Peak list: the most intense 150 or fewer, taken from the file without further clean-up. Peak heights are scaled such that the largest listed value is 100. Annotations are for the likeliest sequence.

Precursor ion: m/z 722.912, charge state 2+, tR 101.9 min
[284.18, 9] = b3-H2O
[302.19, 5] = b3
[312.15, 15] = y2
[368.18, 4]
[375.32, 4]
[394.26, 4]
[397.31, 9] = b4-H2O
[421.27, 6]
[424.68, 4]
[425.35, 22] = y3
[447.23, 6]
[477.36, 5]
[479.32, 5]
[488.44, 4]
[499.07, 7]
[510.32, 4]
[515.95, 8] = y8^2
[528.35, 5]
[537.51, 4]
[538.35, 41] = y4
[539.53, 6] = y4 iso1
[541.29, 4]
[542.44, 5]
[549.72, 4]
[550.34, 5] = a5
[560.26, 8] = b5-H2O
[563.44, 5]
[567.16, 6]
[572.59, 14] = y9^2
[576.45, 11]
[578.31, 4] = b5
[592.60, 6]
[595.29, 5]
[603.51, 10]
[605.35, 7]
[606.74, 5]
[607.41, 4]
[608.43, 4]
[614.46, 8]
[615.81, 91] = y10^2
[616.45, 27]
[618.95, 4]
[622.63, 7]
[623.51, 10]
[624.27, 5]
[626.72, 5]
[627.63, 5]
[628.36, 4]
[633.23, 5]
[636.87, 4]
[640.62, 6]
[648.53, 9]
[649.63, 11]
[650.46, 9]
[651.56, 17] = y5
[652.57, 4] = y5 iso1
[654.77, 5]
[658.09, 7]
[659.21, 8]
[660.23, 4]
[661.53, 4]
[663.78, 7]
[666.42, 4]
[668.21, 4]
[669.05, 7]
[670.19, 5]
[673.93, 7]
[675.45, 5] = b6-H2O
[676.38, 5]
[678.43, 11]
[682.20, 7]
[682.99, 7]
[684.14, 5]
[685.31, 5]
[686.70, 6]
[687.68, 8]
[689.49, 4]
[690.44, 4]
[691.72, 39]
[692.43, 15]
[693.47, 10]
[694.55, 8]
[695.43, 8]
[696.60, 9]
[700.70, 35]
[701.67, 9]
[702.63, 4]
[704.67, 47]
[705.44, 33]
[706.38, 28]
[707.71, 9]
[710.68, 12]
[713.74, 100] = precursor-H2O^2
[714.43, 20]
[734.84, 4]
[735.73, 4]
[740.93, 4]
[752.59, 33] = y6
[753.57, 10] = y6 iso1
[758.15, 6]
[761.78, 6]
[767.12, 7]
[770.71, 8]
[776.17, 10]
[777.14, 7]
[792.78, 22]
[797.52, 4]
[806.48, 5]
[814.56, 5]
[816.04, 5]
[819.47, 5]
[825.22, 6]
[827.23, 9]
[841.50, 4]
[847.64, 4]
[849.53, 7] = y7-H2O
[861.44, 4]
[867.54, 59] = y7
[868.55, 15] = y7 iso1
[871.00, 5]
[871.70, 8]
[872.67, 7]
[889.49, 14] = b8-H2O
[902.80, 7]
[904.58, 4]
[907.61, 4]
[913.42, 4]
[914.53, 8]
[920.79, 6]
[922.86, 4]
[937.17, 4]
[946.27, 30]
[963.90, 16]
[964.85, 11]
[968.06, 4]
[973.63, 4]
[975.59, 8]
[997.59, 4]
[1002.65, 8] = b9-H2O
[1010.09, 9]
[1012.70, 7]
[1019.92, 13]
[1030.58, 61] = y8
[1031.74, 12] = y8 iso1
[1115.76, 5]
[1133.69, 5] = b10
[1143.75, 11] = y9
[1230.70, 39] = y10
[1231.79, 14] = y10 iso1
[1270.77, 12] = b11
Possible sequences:
  TISLYDTIILHR (confident)
PTMs: none
Molecular formula: C66H109N17O19
Monoisotopic mass: 1443.8086 Da
Bond coverage: 10 of 11
Protein match: Bifunctional oligoribonuclease and PAP phosphatase NrnA (nrnA, O34600)
Residues: 8-19
Residues the ladder does not order: T1-I2

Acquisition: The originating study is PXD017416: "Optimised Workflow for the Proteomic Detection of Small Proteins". The sample analysed here came from Bacillus subtilis subsp. subtilis str. 168. Recorded for this sample: strain: 168 trp+; material: cells; extract: trypsin digest; method: LTQ Orbitrap Elite, CID. The digestion used trypsin. Fragmentation = CID. Expect fragment mass errors of up to 0.5 m/z.